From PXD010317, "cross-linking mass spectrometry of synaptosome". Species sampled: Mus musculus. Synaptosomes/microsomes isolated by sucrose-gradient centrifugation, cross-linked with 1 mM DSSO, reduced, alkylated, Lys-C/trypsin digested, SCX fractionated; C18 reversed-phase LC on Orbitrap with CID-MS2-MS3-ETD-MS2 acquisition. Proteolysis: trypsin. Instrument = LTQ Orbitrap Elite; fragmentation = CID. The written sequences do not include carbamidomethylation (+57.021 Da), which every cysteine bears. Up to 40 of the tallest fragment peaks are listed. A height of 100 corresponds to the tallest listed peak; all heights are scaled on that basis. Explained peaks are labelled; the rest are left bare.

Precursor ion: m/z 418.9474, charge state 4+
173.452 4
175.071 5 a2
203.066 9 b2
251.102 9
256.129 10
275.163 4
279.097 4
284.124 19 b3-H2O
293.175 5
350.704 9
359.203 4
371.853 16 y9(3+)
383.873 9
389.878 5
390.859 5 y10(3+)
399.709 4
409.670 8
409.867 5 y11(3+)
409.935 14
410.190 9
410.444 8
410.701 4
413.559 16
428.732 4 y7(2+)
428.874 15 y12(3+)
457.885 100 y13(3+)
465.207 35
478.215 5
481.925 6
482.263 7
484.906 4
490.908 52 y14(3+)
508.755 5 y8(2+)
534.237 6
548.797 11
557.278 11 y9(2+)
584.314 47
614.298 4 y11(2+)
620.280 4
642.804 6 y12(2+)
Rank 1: DSVSGGGPCTN[Deamidated]RSHLK [85%]
PTMs: deamidation on N11
Theoretical neutral mass: 1671.7635 Da
Cleavages seen: 8 of 15
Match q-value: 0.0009
Protein match: Glutamate receptor ionotropic, NMDA 2B (Grin2b, Q01097)
Protein positions: 1165-1180
Species: Mus musculus
Stretches of unproven order: D1-S2, T10-K16